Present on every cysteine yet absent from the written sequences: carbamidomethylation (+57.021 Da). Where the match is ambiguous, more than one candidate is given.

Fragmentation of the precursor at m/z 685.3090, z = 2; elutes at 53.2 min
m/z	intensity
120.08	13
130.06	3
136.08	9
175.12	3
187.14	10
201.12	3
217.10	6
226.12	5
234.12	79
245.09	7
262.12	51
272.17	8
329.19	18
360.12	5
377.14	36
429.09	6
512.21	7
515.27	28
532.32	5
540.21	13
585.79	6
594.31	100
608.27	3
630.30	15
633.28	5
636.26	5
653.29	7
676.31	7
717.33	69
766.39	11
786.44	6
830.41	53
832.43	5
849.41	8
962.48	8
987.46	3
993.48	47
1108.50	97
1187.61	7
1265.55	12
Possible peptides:
#1 NFDYLSDWGPR	confident
Chemical formula: C63H84N16O19
Calculated monoisotopic mass: 1368.6099 Da
Precursor mass error: -4.7 ppm
From protein: Cadherin-8 (CDH8, P55286)
Protein's organism: Homo sapiens
Order not shown by the fragments: N1-F2
Annotation:
120.08	13	Imm-F
130.06	3	?
136.08	9	Imm-Y
175.12	3	y1
187.14	10	?
201.12	3	int. LS
217.10	6	?
226.12	5	?
234.12	79	a2
245.09	7	b2-NH3
262.12	51	b2
272.17	8	y2
329.19	18	y3
360.12	5	b3-NH3
377.14	36	b3
429.09	6	?
512.21	7	a4
515.27	28	y4
532.32	5	?
540.21	13	b4
585.79	6	?
594.31	100	?
608.27	3	?
630.30	15	y5
633.28	5	?
636.26	5	b5-NH3
653.29	7	b5
676.31	7	prec-H2O 2+
717.33	69	y6
766.39	11	?
786.44	6	?
830.41	53	y7
832.43	5	?
849.41	8	?
962.48	8	?
987.46	3	?
993.48	47	y8
1108.50	97	y9
1187.61	7	?
1265.55	12	?

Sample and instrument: Organism(s): Homo sapiens. Peptides were fragmented with HCD.